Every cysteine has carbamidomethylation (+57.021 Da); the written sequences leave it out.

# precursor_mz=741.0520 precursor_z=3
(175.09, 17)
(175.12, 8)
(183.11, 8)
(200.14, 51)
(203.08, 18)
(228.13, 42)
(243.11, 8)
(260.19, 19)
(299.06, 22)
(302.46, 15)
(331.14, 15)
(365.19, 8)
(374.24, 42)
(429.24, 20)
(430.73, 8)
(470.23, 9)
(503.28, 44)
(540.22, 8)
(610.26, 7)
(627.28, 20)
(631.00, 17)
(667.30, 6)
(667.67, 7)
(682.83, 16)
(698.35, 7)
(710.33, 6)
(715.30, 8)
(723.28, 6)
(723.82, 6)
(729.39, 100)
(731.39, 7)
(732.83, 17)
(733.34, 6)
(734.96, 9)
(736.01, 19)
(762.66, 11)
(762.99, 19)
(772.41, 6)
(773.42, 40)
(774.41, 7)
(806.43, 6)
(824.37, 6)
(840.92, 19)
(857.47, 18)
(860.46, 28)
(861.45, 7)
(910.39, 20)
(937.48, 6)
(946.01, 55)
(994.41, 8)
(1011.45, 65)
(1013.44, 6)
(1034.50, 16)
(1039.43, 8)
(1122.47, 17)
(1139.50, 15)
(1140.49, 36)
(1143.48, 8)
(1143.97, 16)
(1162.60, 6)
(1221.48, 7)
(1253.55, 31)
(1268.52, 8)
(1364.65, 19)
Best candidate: AMQPIHKDASDAVKPEEARK
Conf.: strong, 90%
PTMs: none
Precursor mass error: +0.9 ppm
Cleavages seen: 9 of 19
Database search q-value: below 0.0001
Protein match: Apolipophorins (100120378, A0A7M7G5E8)
Residues: 299-318
Measured neutral mass: 2220.134 Da
Peak annotations:
a2: 175.09
b2: 203.08
b3: 331.14
y6(2+): 365.19
y3: 374.24
y7(2+): 429.24
y4: 503.28
y17(3+): 631.00
b13(2+): 682.83
y6: 729.39
y14(2+): 772.41
b7: 806.43
y15(2+): 840.92
y7: 857.47
y17-NH3(2+): 937.48
y17(2+): 946.01
b13: 1364.65

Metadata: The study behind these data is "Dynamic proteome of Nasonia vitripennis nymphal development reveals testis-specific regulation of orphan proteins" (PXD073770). This one is from Nasonia vitripennis. Peptides were generated by digestion with trypsin. Spectra were acquired on Q Exactive HF.